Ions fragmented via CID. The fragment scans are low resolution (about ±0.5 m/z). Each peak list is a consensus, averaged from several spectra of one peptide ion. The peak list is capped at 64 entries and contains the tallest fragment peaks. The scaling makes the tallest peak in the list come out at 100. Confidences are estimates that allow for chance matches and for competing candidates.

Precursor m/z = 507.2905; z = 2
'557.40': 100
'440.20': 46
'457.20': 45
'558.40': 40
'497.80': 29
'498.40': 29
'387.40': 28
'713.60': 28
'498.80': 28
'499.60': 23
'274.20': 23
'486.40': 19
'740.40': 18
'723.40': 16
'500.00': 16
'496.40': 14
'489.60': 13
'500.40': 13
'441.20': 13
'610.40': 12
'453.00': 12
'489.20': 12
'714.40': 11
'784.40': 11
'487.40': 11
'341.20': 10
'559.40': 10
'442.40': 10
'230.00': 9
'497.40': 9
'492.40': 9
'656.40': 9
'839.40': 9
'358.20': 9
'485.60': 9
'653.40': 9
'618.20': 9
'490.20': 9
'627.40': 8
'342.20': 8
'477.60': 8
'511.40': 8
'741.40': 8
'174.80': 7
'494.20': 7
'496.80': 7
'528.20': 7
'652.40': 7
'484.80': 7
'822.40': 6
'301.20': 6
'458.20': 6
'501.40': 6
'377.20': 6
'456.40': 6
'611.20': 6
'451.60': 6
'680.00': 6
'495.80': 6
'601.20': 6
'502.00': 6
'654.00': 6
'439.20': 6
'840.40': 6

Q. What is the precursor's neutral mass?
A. The value is 1012.566 Da, the product of (m/z − 1.00728) and 2.

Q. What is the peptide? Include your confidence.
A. DNAGVAVLVR
Estimated probability: 99%

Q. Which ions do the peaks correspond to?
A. y5 557.40; b5-NH3 440.20; b5 457.20; y5 13C 558.40; p-H2O++ 498.40; y3 387.40; y7 713.60; y2 274.20; y4 486.40; b8 740.40; b8-NH3 723.40; b5-NH3 13C 441.20; y7 13C 714.40; y8 784.40; b4-NH3 341.20; b2 230.00; y6 656.40; b9 839.40; b4 358.20; b7 627.40; b8 13C 741.40; b6 528.20; b9-NH3 822.40; b3 301.20; b5 13C 458.20; b5-H2O 439.20; b9 13C 840.40

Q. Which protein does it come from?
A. Cytoglobin-1 (cygb1, Q8UUR3), residues 36 to 45.

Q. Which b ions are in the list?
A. b2, b3, b4, b5, b6, b7, b8 and b9.